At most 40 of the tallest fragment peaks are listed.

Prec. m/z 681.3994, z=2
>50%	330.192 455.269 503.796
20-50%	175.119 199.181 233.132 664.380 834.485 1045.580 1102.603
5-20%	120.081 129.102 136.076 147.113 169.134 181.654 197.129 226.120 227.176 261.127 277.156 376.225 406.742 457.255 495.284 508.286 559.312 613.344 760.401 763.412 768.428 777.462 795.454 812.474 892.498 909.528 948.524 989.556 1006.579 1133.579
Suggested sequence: LIEPPPSLSRPR
Chance of being right: 90%
PTMs: none
Molecular formula: C61H104N18O17
Monoisotopic mass: 1360.7827 Da
Error: +1.1 ppm
Bond coverage: 5 of 11
Protein match: Probable cold shock-like protein B CspB (cspB, I6WZM9)
Position in protein: 64-75
Species: Mycobacterium tuberculosis
Measured neutral mass: 1360.784 Da
Order taken from the database: P6-P11
What each peak is:
175.119	y1
199.181	a2
227.176	b2
406.742	y7^2
455.269	y8^2
495.284	y9-17^2
503.796	y9^2
559.312	y10-18^2
795.454	y7-17
812.474	y7
892.498	y8-17
909.528	y8
989.556	y9-17
1006.579	y9
Looks chimeric with: M[+15.9949]LGPNGIGVLYGR [z=2] - b2 261.127, y4 508.286, y6 664.380, y7 777.462, y8 834.485, y9 948.524, y10 1045.580, y11 1102.603

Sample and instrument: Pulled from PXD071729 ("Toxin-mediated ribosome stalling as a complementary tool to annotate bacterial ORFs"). The sample comes from Mycobacterium tuberculosis H37Rv. The peptides result from digestion with trypsin. Acquisition was done on Orbitrap Eclipse.